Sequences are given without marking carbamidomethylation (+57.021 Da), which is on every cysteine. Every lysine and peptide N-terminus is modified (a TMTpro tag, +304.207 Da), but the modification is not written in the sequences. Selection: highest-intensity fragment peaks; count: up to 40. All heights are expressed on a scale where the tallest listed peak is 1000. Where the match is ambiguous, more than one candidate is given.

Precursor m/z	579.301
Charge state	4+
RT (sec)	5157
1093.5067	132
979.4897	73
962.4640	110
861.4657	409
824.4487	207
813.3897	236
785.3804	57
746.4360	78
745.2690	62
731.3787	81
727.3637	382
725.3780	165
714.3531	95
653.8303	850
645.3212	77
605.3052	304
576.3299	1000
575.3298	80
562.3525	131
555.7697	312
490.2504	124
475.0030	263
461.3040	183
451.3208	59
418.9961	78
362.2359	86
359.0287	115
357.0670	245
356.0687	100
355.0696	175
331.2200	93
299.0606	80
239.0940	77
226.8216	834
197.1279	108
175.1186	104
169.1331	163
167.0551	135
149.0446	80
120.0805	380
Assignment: GVDLGDFPVMTFAEAERR 0.99
Monoisotopic mass: 2313.1748 Da | Matched intensity: 65% | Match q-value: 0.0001
Annotated peaks:
576.3299 b3
653.8303 y11^2+
861.4657 b6
727.3637 y12^2+
120.0805 immonium F
555.7697 y9^2+
605.3052 y10^2+
813.3897 y14^2+
461.3040 b2
169.1331 int. PV-CO
1093.5067 y9-NH3
490.2504 y8^2+
962.4640 y8-NH3
197.1279 int. PV
175.1186 y1
714.3531 y6-NH3
331.2200 y2
362.2359 b1
731.3787 y6
746.4360 b5
645.3212 y11-NH3^2+
979.4897 y8

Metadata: Cleavage enzyme: trypsin. Spectra were acquired on Orbitrap Fusion Lumos.